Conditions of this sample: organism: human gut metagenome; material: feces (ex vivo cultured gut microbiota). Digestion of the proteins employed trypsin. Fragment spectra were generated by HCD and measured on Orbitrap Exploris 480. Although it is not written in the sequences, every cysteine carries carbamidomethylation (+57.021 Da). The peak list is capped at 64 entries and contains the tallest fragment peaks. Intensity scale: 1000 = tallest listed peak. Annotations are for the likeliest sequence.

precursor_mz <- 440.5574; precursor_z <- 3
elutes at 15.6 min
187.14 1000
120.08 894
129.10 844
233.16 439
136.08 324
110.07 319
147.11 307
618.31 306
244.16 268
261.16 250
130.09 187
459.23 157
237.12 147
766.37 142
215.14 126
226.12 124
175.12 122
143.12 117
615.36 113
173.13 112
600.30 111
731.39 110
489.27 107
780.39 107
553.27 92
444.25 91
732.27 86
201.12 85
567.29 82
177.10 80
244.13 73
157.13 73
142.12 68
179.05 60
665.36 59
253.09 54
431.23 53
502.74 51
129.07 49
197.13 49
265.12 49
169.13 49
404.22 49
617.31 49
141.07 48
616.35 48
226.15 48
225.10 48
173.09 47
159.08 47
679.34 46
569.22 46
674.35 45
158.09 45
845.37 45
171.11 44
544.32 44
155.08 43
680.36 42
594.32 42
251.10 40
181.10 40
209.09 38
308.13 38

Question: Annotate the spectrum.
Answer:
y1 +K: 147.11
y2 +N: 261.16
y5 +GYI: 594.32
y6 +A: 665.36
y7 +D: 780.39
y8 2+ +H: 459.23
y9 2+ +S: 502.74
y10 2+ +T: 553.27
b2 +TI: 215.14
y1-H2O: 129.10
y1-NH3: 130.09
y2-NH3: 244.13
b2-H2O: 197.13
a2: 187.14
immonium H: 110.07
immonium Y: 136.08

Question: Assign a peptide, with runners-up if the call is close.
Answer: TITSHDAGYINK (0.99)